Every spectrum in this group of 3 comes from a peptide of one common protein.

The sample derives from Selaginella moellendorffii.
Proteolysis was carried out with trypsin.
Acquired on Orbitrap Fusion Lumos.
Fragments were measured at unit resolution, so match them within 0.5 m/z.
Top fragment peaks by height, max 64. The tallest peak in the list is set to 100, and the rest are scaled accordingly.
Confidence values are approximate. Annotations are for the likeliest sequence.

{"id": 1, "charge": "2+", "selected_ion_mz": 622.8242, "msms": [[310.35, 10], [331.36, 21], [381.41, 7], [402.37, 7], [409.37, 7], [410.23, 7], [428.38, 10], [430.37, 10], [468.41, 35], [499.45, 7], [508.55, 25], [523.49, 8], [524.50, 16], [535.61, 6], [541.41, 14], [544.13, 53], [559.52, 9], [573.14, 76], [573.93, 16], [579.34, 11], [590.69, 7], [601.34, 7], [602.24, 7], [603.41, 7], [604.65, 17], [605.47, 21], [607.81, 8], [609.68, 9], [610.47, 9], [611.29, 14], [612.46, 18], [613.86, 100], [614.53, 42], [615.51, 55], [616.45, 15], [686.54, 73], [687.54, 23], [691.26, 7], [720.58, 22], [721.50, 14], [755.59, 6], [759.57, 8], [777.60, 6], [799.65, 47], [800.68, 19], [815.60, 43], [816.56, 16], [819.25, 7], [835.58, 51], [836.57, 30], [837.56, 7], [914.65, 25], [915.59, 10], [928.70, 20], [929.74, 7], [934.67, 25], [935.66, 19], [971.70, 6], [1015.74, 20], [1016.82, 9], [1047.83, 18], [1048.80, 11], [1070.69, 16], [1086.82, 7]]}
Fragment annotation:
- 331.36: y3+ +GVR
- 468.41: y4+ +H
- 615.51: y5+ +F
- 686.54: y6+ +A
- 799.65: y7+ +L
- 928.70: y8+ +E
- 1015.74: y9+ +S
- 508.55: y9++
- 1086.82: y10+ +A
- 544.13: y10++
- 559.52: b6+
- 777.60: b8+ +AF
- 914.65: b9+ +H
- 971.70: b10+ +G
- 1070.69: b11+ +V
- 499.45: y9-H2O++
- 428.38: b5-H2O+
- 541.41: b6-H2O+
- 612.46: b7-H2O+
- 759.57: b8-H2O+
- 613.86: p-H2O++
- 616.45: y5+ isotope
- 687.54: y6+ isotope
- 800.68: y7+ isotope
- 915.59: b9+ isotope
- 929.74: y8+ isotope
- 1016.82: y9+ isotope
Peptide call: SAASELAFHGVR
Certainty: almost certain, 99%

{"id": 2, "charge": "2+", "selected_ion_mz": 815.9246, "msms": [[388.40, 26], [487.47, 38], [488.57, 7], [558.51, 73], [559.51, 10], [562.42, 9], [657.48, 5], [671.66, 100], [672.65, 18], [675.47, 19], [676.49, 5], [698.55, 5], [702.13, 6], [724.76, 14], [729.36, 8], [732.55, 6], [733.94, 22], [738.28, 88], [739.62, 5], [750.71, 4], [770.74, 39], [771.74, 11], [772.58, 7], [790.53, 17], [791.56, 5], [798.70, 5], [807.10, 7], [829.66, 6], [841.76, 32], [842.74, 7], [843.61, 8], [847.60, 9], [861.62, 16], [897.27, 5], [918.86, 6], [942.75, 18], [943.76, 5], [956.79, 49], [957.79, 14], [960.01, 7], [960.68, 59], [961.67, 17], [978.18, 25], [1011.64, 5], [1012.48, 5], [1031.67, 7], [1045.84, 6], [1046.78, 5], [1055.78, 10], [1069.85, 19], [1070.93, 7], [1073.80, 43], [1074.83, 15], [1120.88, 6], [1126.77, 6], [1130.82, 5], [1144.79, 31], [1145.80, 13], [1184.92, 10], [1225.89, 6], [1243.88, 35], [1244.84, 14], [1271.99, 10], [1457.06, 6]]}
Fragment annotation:
- 388.40: y3+ +NVR
- 487.47: y4+ +V
- 558.51: y5+ +A
- 671.66: y6+ +L
- 770.74: y7+ +V
- 841.76: y8+ +A
- 956.79: y9+ +D
- 1069.85: y10+ +L
- 1184.92: y11+ +D
- 1271.99: y12+ +S
- 702.13: y13++ +M
- 562.42: b5+
- 675.47: b6+ +L
- 790.53: b7+ +D
- 861.62: b8+ +A
- 960.68: b9+ +V
- 1073.80: b10+ +L
- 1144.79: b11+ +A
- 1243.88: b12+ +V
- 1457.06: b14+ +NV
- 657.48: b6-H2O+
- 843.61: b8-H2O+
- 942.75: b9-H2O+
- 1055.78: b10-H2O+
- 1126.77: b11-H2O+
- 1225.89: b12-H2O+
- 1045.84: a10+
- 807.10: p-H2O++
- 488.57: y4+ isotope
- 559.51: y5+ isotope
- 672.65: y6+ isotope
- 676.49: b6+ isotope
- 771.74: y7+ isotope
- 791.56: b7+ isotope
- 842.74: y8+ isotope
- 943.76: b9-H2O+ isotope
- 957.79: y9+ isotope
- 961.67: b9+ isotope
- 1070.93: y10+ isotope
- 1074.83: b10+ isotope
- 1145.80: b11+ isotope
- 1244.84: b12+ isotope
Peptide call: LDMSDLDAVLAVNVR
Certainty: almost certain, 99%

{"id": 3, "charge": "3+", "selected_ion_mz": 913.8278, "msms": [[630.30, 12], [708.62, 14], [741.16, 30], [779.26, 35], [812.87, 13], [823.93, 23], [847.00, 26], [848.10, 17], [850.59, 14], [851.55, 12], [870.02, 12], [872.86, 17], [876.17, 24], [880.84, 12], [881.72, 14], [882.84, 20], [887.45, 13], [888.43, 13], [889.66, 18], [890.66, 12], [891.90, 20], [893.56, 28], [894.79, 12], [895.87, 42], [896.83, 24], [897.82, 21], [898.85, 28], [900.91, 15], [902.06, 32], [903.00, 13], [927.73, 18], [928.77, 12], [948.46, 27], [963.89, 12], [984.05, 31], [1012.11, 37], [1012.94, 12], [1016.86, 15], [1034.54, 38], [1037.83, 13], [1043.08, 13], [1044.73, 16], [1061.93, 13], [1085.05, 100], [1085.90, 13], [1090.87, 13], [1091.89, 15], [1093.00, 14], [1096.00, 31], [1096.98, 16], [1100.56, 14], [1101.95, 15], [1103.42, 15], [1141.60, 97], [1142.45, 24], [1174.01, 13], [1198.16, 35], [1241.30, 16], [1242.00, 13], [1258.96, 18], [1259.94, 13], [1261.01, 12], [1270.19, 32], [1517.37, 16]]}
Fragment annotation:
- 1034.54: y20++
- 1085.05: y21++ +T
- 1141.60: y22++ +I
- 1198.16: y23++ +I
- 1241.30: y24++ +S
- 1270.19: y25++ +G
- 1016.86: b21++
- 812.87: y15++ or b17++
- 847.00: y25+++ or b18-H2O++
- 948.46: y18++ or b20++
Peptide call: NSGSIITTASIAHIISGSALHPYTISK
Certainty: almost certain, 99%

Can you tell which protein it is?
Uncharacterized protein (SELMODRAFT_88869, D8R9B0).

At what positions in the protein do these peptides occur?
LDMSDLDAVLAVNVR (99-113), NSGSIITTASIAHIISGSALHPYTISK (130-156), SAASELAFHGVR (165-176).

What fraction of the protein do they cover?
Sequence coverage is 19% (54 of 278 residues).